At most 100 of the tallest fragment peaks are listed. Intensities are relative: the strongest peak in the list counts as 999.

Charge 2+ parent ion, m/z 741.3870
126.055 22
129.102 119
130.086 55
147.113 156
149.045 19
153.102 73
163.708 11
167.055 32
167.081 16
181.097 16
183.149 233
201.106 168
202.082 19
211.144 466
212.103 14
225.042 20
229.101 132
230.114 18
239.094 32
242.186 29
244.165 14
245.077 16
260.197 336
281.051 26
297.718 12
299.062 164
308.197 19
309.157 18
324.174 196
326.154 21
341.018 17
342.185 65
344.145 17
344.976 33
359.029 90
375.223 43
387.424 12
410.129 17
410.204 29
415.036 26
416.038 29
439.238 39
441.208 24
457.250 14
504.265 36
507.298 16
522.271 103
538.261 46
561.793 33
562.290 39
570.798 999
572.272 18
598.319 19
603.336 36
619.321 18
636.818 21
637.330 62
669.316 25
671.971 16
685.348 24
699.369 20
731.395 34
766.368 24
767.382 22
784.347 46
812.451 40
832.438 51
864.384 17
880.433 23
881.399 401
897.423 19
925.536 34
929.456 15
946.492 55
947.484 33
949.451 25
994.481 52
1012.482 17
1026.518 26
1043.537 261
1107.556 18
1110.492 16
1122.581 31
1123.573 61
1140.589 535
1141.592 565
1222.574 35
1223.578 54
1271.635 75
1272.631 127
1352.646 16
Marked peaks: {"y1": 147.113, "y2": 260.197, "y3": 375.223, "y4": 504.265, "y5": 603.336, "y6": 731.395, "y7": 832.438, "y8": 946.492, "y9": 1043.537, "y9++": 522.271, "y10": 1140.589, "y10++": 570.798, "y11": 1271.635, "b2": 211.144, "b3": 342.185, "b4": 439.238, "b10": 1107.556, "b11": 1222.574, "y1-H2O": 129.102, "y1-NH3": 130.086, "y2-H2O": 242.186, "y8-NH3": 929.456, "y9-NH3": 1026.518, "y10-H2O": 1122.581, "y10-NH3": 1123.573, "y10-H2O++": 561.793, "y10-NH3++": 562.290, "b3-H2O": 324.174, "a2": 183.149, "int. PM-CO": 201.106, "int. PN": 212.103, "int. PM": 229.101, "int. TQ": 230.114, "int. ED": 245.077, "int. PPN": 309.157, "int. PMP": 326.154, "int. VED": 344.145, "int. PPNT": 410.204, "int. PNTQ": 441.208, "int. PPNTQ": 538.261, "int. PPNTQV": 637.330, "int. PNTQVE": 669.316, "y10 iso1": 1141.592}
Ranking:
- LPMPPNTQVEDLK (confidence 0.99)
Mods: none | Molecular formula: C65H108N16O21S | Monoisotopic mass: 1480.7596 Da | Intensity explained: 74% | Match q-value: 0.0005 | Order not shown by the fragments: L1-P2

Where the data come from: The enzyme used for digestion was trypsin. Run on Orbitrap Fusion.